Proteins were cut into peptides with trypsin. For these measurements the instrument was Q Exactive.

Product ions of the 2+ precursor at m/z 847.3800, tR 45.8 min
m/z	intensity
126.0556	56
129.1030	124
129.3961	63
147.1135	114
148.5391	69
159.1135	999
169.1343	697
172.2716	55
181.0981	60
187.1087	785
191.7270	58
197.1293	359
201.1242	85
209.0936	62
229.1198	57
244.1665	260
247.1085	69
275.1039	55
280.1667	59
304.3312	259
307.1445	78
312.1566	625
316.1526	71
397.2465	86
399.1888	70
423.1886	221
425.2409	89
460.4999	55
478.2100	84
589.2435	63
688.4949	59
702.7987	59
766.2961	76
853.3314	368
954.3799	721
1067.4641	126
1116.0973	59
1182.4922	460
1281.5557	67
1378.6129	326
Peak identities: y1 +K 147.1135, y2 +C[+57.0215] 307.1445, y4 +GN 478.2100, y6 +C[+57.0215]Q 766.2961, y7 +S 853.3314, y8 +T 954.3799, y9 +I 1067.4641, y10 +D 1182.4922, y11 +V 1281.5557, y12 +P 1378.6129, b2 +SV 187.1087, b3 +E 316.1526, y1-H2O 129.1030, y5-NH3 589.2435, a2 159.1135, internal-PV-CO 169.1343, internal-PV 197.1293, internal-VE-CO 201.1242, internal-VE 229.1198, internal-PVD 312.1566, internal-VEPV 425.2409
Top candidate: SVEPVDITSC[+57.0215]QGNC[+57.0215]K
Chance of being right: 99%
Modified residues: carbamidomethylation on C10 and carbamidomethylation on C14
Molecular formula: C67H112N20O27S2
Monoisotopic mass: 1692.7447 Da
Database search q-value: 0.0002
Measured neutral mass: 1692.745 Da